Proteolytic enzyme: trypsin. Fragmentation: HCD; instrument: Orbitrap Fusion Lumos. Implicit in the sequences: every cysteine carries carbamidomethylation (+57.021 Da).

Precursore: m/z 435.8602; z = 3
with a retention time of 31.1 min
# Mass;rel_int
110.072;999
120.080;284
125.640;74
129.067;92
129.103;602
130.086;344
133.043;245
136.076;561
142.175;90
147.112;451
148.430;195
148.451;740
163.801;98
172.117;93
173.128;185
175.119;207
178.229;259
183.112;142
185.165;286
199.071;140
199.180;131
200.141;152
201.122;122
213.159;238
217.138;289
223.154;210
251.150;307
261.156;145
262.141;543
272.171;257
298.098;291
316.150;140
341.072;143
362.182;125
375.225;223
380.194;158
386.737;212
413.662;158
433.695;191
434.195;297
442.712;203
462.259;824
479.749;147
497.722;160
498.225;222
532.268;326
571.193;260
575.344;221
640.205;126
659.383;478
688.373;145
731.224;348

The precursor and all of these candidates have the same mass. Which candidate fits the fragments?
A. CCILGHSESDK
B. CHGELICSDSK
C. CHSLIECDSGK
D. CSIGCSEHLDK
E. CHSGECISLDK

E - CHSGECISLDK. A count of matched b and y ions gives 2 for A, 2 for B, 2 for C, 3 for D and 8 for E.

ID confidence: 99%
Fragment matches:
m/z 147.112: y1
m/z 262.141: y2
m/z 375.225: y3
m/z 462.259: y4
m/z 575.344: y5
m/z 298.098: b2
m/z 571.193: b5
m/z 731.224: b6
m/z 129.103: y1-H2O
m/z 130.086: y1-NH3
m/z 133.043: a1
m/z 316.150: int(SLD)
m/z 110.072: H immonium